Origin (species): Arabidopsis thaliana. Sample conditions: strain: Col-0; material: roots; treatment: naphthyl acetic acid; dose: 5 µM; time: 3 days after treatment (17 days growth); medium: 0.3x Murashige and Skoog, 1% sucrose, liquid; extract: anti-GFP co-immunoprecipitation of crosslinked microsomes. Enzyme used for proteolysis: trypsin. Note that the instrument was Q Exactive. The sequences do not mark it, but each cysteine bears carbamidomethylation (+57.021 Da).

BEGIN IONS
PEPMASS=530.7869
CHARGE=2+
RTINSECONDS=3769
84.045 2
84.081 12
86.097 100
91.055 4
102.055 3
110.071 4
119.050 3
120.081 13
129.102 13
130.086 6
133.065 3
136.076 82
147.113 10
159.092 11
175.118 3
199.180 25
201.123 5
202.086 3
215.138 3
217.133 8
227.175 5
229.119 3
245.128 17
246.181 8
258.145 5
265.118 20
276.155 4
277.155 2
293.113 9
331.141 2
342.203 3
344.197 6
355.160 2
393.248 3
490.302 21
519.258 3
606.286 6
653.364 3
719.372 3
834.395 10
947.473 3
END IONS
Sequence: LLDISGWEK - 99%
PTMs: none
Elemental formula: C49H77N11O15
Monoisotopic mass: 1059.5601 Da
Precursor error: -0.8 ppm
Share of listed intensity explained: 52%
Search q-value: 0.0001
Neutral mass: 1059.559 Da
Residues the ladder does not order: G6-W7
Peak annotations:
m/z 147.11: y1
m/z 276.16: y2
m/z 519.26: y4
m/z 606.29: y5
m/z 719.37: y6
m/z 834.40: y7
m/z 947.47: y8
m/z 227.18: b2
m/z 342.20: b3
m/z 129.10: y1-H2O
m/z 130.09: y1-NH3
m/z 258.15: y2-H2O
m/z 199.18: a2
m/z 201.12: internal IS
m/z 229.12: internal LD
m/z 331.14: internal SGW
m/z 84.05: immonium E-H2O
m/z 84.08: immonium K-NH3
m/z 86.10: immonium L/I
m/z 102.06: immonium E
m/z 159.09: immonium W